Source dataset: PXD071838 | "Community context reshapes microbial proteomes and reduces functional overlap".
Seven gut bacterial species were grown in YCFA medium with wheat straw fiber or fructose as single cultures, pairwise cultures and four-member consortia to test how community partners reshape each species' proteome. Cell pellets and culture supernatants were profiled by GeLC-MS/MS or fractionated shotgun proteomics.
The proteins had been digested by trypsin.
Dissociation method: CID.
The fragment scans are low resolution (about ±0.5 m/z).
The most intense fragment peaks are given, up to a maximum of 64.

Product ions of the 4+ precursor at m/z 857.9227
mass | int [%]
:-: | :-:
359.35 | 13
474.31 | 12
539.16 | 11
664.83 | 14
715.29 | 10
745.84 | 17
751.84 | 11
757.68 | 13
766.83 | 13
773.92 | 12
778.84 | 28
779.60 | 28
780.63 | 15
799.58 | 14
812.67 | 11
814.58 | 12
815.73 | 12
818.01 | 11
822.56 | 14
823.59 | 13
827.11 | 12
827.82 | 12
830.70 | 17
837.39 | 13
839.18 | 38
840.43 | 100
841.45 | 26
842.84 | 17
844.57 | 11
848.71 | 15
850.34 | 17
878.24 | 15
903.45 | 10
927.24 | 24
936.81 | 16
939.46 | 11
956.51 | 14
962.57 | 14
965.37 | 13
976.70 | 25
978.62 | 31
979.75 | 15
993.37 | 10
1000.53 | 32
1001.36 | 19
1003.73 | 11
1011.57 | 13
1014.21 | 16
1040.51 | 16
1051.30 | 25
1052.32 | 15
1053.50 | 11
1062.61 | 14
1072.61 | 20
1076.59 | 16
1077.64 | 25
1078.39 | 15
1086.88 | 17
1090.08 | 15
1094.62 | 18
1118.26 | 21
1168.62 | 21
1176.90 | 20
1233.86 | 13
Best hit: LIMNSDAVSYYATFDNYQVGVVQANYIIEK (confidence 0.90)
Calculated mass: 3427.6646 Da; Precursor error: -0.8 ppm; Intensity explained: 26%; Bonds covered: 11 of 29; Protein match: Putative multiple sugar transport system substrate-binding protein (SAMN02745229_00831, A0A1M5V1I0); Residues: 142-171; Taxon: Butyrivibrio fibrisolvens
Annotation:
* 1000.53 = y17++
* 978.62 = y8
* 779.60 = y6
* 1051.30 = y18++
* 1077.64 = y9
* 927.24 = y16++
* 1176.90 = b21++ or y10
* 1094.62 = b10
* 1086.88 = y19++
* 1076.59 = b10-H2O
* 979.75 = y8 13C
* 780.63 = y6 13C
* 1233.86 = y11
* 812.67 = y14++
* 844.57 = b8